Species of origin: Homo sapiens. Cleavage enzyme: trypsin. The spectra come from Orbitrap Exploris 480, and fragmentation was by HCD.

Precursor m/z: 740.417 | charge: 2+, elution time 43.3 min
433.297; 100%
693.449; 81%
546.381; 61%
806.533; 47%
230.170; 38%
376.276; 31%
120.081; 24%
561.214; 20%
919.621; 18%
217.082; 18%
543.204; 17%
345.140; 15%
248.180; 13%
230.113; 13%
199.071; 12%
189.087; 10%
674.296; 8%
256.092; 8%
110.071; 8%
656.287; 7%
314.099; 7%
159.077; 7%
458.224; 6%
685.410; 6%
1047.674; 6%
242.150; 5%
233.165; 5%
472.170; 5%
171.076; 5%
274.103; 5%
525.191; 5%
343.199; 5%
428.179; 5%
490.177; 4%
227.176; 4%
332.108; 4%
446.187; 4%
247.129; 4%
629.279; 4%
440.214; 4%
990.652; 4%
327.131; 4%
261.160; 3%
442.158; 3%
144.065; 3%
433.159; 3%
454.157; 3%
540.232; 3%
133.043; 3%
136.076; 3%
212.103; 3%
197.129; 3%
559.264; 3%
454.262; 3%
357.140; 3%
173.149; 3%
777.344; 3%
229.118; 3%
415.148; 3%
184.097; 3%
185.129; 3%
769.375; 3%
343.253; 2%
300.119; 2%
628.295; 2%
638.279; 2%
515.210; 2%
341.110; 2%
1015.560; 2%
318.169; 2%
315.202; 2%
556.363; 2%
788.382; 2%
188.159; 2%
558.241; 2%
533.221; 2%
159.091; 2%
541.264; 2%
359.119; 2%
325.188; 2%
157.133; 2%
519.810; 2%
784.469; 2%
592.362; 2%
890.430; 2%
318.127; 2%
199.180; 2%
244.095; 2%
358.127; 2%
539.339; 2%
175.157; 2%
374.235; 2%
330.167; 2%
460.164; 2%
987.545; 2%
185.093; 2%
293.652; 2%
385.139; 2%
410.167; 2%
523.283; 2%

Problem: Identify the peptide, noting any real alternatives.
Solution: DTDTGALLFIGK[TMT6plex]
How sure: 0.99

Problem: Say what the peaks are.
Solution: imm. F at 120.081, AL-CO internal at 157.133, TG internal at 159.077, AL internal at 185.129, a2 at 189.087, b2-H2O at 199.071, LL-CO internal at 199.180, TGA-H2O internal at 212.103, b2 at 217.082, LL internal at 227.176, TGA internal at 230.113, whole tag at 230.170, LF-CO internal at 233.165, GAL internal at 242.150, DTG-H2O internal at 256.092, LF internal at 261.160, DTG internal at 274.103, TDT-H2O internal at 300.119, b3-H2O at 314.099, TDT internal at 318.127, b3 at 332.108, TGAL internal at 343.199, DTGA internal at 345.140, y1 at 376.276, b4-H2O at 415.148, b4 at 433.159, y2 at 433.297, b5-H2O at 472.170, b5 at 490.177, a6 at 533.221, b6-H2O at 543.204, y3 at 546.381, b6 at 561.214, b7-H2O at 656.287, b7 at 674.296, y4 at 693.449, b8-H2O at 769.375, y5 at 806.533, y6 at 919.621, y7 at 990.652, y8 at 1047.674

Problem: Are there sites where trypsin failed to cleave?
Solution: It has none.